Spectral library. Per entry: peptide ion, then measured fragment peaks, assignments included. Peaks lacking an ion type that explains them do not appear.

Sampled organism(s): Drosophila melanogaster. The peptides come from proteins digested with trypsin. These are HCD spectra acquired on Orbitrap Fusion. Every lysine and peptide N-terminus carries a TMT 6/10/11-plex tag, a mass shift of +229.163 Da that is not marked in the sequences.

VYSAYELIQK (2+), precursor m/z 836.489
136.0753 7 imm. Y
230.1694 100 cleaved tag
301.2426 23 a1
329.2373 36 b1
376.2742 30 y1
451.1807 3 internal-SAYE
487.3064 4 y2-NH3
492.3002 15 b2
504.3324 28 y2
551.3375 4 a3
579.3319 19 b3
617.4161 15 y3
622.3743 4 a4
650.3688 18 b4
730.4998 12 y4
785.4379 4 a5
813.4322 14 b5
859.5424 8 y5
914.4799 7 a6
942.4743 38 b6
1022.6038 8 y6
1055.5574 25 b7
1093.6403 6 y7
1168.6396 9 b8
1180.6738 7 y8
1343.7357 9 y9
How sure: confident